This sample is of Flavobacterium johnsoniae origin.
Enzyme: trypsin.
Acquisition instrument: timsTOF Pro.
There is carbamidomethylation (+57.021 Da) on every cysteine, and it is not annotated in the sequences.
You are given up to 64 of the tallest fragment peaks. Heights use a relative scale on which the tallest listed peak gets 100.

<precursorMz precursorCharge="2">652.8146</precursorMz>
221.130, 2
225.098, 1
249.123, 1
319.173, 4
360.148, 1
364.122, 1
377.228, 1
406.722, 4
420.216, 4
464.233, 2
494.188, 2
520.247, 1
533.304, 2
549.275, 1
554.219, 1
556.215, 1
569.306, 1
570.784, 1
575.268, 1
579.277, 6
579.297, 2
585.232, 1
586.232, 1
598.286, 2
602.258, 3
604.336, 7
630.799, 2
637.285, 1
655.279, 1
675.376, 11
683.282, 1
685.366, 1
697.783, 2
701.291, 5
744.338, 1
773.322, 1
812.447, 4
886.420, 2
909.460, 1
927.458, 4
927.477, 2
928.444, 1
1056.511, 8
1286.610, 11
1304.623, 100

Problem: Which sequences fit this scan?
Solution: FTEDHAALTGSR
Estimated confidence: 99%
Not ruled out: n/a

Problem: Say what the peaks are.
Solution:
a2	221.130
b2	249.123
y3	319.173
y8++	406.722
y4	420.216
y9++	464.233
y10-NH3++	520.247
y5	533.304
y11++	579.277
y6	604.336
y7	675.376
b6-H2O	683.282
b6	701.291
y8	812.447
y9-H2O	909.460
y9	927.458
y10	1056.511
precursor	1304.623

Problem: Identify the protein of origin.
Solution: TonB-dependent receptor (BKM63_05710, A0A1J7CLE5), residues 494 to 505 (not unique: other genes encoding it, 1).

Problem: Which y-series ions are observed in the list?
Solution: y3, y4, y5, y6, y7, y8, y9, y10 and y11.

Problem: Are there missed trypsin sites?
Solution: None were missed.